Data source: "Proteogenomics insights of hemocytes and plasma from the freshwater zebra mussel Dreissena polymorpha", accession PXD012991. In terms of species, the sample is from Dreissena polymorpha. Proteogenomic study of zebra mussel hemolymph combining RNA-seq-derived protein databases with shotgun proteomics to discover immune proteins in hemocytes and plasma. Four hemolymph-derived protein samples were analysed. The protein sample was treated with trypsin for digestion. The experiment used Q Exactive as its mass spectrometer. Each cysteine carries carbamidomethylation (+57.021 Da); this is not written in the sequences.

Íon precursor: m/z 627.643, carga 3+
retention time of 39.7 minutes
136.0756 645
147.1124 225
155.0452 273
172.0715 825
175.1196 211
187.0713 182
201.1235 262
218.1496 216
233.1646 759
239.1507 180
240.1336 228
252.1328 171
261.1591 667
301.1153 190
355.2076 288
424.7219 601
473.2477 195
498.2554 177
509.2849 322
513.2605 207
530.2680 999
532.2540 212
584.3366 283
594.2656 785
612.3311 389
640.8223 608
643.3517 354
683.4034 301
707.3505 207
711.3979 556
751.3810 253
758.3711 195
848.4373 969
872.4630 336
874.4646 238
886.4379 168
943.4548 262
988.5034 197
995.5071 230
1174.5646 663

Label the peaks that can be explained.
y1 175.1196, y5 594.2656, y6 707.3505, b4 513.2605, b5 612.3311, b6 711.3979, b7 874.4646, b9 988.5034, b10²⁺ 530.2680, b11 1174.5646, y4-CH4SO 473.2477, y6-CH4SO 643.3517, y9-CH4SO 886.4379, y10-CH4SO 943.4548, b2-NH3 239.1507, a5 584.3366, a6 683.4034, int GGAD 301.1153, immonium Y 136.0756

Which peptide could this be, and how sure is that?
#1 VRPCVVYGGADIGSQM[Oxidation]R (0.99)
Looks chimeric with: IFFPGNAPQHK (2+), giving y1 147.1124, b2 261.1591, y4 509.2849, y7 751.3810, y8 848.4373, y9 995.5071